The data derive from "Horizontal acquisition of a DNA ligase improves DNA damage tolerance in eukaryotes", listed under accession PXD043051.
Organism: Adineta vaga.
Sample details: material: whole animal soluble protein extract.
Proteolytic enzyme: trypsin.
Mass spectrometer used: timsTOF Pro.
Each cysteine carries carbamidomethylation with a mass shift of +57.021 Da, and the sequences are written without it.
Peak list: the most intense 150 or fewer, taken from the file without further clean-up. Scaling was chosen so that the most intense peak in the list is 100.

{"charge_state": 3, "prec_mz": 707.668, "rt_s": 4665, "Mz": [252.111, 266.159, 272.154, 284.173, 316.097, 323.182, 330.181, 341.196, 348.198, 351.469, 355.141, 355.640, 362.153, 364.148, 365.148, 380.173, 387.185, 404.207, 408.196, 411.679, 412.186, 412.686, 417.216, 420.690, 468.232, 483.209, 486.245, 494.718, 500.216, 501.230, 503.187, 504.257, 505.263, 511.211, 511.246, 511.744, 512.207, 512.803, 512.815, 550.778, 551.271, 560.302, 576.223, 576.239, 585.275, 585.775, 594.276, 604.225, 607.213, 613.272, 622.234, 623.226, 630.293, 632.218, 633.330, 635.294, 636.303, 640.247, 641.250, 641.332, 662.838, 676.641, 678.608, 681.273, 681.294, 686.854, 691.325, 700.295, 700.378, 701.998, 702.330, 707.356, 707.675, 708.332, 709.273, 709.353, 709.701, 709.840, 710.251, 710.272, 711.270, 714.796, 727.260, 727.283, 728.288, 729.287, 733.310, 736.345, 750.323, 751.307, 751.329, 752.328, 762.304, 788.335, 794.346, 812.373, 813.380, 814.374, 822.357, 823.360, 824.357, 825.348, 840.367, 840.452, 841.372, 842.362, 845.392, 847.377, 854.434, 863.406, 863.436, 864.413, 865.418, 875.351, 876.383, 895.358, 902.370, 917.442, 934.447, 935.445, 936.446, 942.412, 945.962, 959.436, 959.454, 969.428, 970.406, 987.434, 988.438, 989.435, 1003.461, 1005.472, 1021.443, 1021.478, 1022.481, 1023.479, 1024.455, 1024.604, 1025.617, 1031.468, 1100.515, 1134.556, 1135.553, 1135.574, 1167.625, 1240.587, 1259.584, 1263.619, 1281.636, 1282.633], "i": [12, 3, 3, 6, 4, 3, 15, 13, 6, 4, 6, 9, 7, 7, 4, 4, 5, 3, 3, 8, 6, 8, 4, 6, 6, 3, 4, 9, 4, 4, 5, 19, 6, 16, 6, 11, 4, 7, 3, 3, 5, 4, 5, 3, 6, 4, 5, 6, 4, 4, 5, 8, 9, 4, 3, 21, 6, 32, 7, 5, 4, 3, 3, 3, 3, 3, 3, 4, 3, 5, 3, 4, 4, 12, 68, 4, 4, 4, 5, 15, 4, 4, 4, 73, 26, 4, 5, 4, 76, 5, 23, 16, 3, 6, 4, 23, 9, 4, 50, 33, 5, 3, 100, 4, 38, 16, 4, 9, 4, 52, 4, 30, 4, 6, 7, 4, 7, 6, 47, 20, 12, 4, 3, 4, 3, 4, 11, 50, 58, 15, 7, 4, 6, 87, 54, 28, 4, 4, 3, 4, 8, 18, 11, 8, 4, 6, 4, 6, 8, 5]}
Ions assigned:
y2 284.173
y3 341.196
y4 504.257
y5 635.294
y6 750.323
y7 863.406
y8 934.447
y9 1021.478
y9²⁺ 511.246
y10 1134.556
y11 1281.636
y11²⁺ 641.332
b2 252.111
b3 380.173
b4 511.211
b5 640.247
b6 727.283
b6²⁺ 364.148
b7 840.367
b7²⁺ 420.690
b8 987.434
b9 1100.515
b10²⁺ 594.276
y2-H2O 266.159
y3-H2O 323.182
y4-H2O 486.245
y6-NH3 733.310
y7-H2O 845.392
y9-H2O 1003.461
y11-H2O 1263.619
b3-H2O 362.153
b5-H2O 622.234
b5-NH3 623.226
b6-H2O 709.273
b6-NH3 710.251
b6-H2O²⁺ 355.141
b7-H2O 822.357
b7-H2O²⁺ 411.679
b8-H2O 969.428
b8-NH3 970.406
b10-H2O²⁺ 585.275
b11-H2O 1240.587
a7 812.373
a8 959.436
prec-NH3³⁺ 701.998
internal-SAID 387.185
y4 iso1 505.263
b10-H2O²⁺ iso1 585.775
b5 iso1 641.250
prec-NH3³⁺ iso1 702.330
b6 iso1 728.288
b6 iso2 729.287
y6 iso1 751.329
y6 iso2 752.328
a7 iso1 813.380
b7-H2O iso1 823.360
b7-H2O iso2 824.357
b7 iso1 841.372
y7 iso1 864.413
y7 iso2 865.418
y8 iso1 935.445
y8 iso2 936.446
b8 iso1 988.438
b8 iso2 989.435
y9 iso1 1022.481
y9 iso2 1023.479
y10 iso1 1135.553
y11 iso1 1282.633
Candidates:
#1 HNQMESIFLSAIDMYGHK 99%
Modifications: none; Monoisotopic mass: 2119.9819 Da; Explained intensity: 76%; Backbone bonds with an ion: 15 of 17; Precursor neutral mass: 2119.982 Da